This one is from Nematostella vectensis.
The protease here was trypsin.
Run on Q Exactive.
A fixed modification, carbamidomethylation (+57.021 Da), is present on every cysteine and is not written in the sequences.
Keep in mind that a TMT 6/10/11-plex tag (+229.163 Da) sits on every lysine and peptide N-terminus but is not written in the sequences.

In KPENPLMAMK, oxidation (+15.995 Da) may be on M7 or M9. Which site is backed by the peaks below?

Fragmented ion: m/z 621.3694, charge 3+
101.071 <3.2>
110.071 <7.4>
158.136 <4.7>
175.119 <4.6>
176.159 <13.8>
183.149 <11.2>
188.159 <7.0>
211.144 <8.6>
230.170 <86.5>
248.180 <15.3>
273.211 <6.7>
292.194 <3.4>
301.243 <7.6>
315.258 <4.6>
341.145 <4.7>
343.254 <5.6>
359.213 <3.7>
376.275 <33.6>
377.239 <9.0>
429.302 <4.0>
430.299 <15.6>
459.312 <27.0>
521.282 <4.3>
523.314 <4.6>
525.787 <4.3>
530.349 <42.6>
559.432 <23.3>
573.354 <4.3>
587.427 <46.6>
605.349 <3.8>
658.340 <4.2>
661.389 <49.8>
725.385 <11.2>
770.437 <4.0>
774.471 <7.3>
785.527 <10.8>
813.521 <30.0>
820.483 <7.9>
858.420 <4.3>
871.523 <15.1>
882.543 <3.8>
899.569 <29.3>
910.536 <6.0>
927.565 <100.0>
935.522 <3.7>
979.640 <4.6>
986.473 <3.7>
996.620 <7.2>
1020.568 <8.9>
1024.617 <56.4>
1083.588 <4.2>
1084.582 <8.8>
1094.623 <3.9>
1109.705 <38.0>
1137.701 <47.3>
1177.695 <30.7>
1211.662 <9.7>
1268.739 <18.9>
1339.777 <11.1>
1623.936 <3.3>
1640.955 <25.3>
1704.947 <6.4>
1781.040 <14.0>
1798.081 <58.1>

A fit to y2 at 523.314, b7 at 1268.739 and b8 at 1339.777 is obtained with M9 and not with M7. The peptide is KPENPLMAM(+15.99)K, with the modification on M9.

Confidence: 99%
Interpreted peaks:
183.149,internal PL-CO
211.144,internal PL
230.170,intact tag
341.145,internal PEN
376.275,y1
459.312,y2-CH4SO
523.314,y2
530.349,y3-CH4SO
559.432,a1
587.427,b1
661.389,b8-H2O++
725.385,y4
774.471,y5-CH4SO
785.527,a3
813.521,b3
871.523,y6-CH4SO
899.569,a4
910.536,b4-NH3
927.565,b4
935.522,y6
996.620,a5
1024.617,b5
1109.705,a6
1137.701,b6
1211.662,y9-CH4SO
1268.739,b7
1339.777,b8